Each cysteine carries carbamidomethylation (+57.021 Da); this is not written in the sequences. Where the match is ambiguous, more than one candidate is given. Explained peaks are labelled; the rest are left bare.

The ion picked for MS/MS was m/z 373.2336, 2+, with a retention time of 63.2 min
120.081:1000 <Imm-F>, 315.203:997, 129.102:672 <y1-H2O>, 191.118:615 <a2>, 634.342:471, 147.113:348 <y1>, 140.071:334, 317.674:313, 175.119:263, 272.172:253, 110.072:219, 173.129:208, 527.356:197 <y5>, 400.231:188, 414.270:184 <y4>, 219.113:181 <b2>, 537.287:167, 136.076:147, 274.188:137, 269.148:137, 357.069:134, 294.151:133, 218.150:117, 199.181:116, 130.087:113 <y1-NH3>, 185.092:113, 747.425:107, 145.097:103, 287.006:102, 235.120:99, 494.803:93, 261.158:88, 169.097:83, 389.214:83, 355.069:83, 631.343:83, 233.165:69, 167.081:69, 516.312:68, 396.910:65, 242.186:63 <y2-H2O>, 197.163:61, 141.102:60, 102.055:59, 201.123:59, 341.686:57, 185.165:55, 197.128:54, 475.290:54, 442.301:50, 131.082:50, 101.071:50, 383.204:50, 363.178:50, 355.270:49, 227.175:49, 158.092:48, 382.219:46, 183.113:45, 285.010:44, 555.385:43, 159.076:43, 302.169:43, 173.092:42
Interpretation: AFLPGLK, probability 85%
PTMs: none; Molecular formula: C37H60N8O8; Mass error: -1.0 ppm; Cleavages seen: 3 of 6; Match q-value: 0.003; Precursor neutral mass: 744.453 Da

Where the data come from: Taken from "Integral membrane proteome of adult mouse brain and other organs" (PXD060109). Organism: Mus musculus. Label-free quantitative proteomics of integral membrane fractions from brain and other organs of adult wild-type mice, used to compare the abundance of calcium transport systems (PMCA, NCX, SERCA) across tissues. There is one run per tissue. Enzyme: trypsin.